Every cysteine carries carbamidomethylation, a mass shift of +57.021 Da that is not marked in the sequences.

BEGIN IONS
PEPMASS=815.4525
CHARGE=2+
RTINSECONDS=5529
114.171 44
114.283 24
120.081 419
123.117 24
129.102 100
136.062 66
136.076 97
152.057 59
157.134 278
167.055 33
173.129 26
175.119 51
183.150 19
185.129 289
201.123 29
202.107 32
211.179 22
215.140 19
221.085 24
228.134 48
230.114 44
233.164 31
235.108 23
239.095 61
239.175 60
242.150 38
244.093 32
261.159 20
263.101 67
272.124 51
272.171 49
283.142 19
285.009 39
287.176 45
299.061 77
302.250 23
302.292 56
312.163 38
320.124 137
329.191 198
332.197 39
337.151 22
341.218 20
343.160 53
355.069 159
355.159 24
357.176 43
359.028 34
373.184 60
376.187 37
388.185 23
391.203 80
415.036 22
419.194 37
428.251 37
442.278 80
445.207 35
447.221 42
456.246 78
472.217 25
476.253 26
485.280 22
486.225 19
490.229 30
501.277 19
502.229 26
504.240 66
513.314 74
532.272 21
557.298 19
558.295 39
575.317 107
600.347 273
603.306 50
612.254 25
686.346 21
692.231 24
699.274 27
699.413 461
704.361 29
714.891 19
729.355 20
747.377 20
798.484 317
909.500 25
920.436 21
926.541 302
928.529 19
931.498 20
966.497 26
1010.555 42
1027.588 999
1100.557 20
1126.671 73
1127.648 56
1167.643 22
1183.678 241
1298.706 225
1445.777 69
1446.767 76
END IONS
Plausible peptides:
1. ALFDGVTQVVSALGPR, high
Mods: none | Molecular formula: C73H120N20O22 | Monoisotopic mass: 1628.8886 Da | Backbone bonds with an ion: 14 of 15 | Organism: Ectocarpus siliculosus | Precursor neutral mass: 1628.890 Da | Stretches of unproven order: A1-L2
Identified fragments:
| m/z | ion |
|---|---|
| 120.081 | F immonium |
| 157.134 | a2 |
| 173.129 | internal VT-CO |
| 175.119 | y1 |
| 185.129 | b2 |
| 201.123 | internal VT |
| 228.134 | internal QV |
| 230.114 | internal TQ |
| 233.164 | internal LF-CO |
| 235.108 | internal FD-CO |
| 242.150 | internal ALG |
| 261.159 | internal LF |
| 263.101 | internal FD |
| 272.124 | internal DGV |
| 272.171 | y2 |
| 312.163 | y3-NH3 |
| 320.124 | internal FDG |
| 329.191 | y3 |
| 332.197 | b3 |
| 376.187 | internal LFD |
| 419.194 | internal FDGV |
| 428.251 | internal VTQV |
| 442.278 | y4 |
| 447.221 | b4 |
| 476.253 | a5 |
| 504.240 | b5 |
| 513.314 | y5 |
| 575.317 | a6 |
| 600.347 | y6 |
| 603.306 | b6 |
| 686.346 | b7-H2O |
| 699.413 | y7 |
| 704.361 | b7 |
| 798.484 | y8 |
| 926.541 | y9 |
| 931.498 | b9 |
| 1010.555 | y10-NH3 |
| 1027.588 | y10 |
| 1100.557 | b11-NH3 |
| 1183.678 | y12 |
| 1298.706 | y13 |
| 1445.777 | y14 |

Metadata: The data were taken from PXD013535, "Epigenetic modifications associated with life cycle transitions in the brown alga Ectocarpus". The biological material was derived from Ectocarpus siliculosus. Sample details: strain: Ec32; material: histones from isolated nuclei; extract: acid-extracted histones, SDS-PAGE gel band, protease digest. Protein cleavage by trypsin. Peptides were fragmented with HCD and the spectra were recorded on Q Exactive HF-X.